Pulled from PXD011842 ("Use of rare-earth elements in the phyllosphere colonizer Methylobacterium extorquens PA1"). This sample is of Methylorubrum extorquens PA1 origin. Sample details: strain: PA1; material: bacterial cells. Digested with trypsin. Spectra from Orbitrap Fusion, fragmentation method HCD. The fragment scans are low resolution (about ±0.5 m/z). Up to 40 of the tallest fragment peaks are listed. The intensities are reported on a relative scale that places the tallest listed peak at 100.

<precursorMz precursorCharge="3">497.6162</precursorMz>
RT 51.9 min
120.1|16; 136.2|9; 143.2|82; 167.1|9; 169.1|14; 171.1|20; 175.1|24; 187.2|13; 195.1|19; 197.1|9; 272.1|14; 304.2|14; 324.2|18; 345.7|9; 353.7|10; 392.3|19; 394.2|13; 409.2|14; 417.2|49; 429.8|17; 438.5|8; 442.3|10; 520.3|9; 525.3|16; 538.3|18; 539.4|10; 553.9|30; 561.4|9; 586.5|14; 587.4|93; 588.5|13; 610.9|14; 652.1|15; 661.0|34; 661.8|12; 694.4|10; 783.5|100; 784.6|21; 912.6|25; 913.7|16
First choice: GLTIGHEPVGIIER
ID confidence: 65%
Lower-ranked matches: GLTIGHEPVGLIER (confidence 35%)
The sequence fits with Ile and with Leu.
Measured neutral mass: 1489.827 Da
Fragment ions, assuming the first:
a2+	143.2
b2+	171.1
y1+	175.1
b3+	272.1
y2+	304.2
b7-H2O++	345.7
y7++	392.3
b8-H2O++	394.2
y3+	417.2
b5+	442.3
y9++	525.3
y10++	553.9
b6-H2O+	561.4
y5+	587.4
y5+ isotope	588.5
y12++	661.0
y7+	783.5
y7+ isotope	784.6
y8+	912.6
y8+ isotope	913.7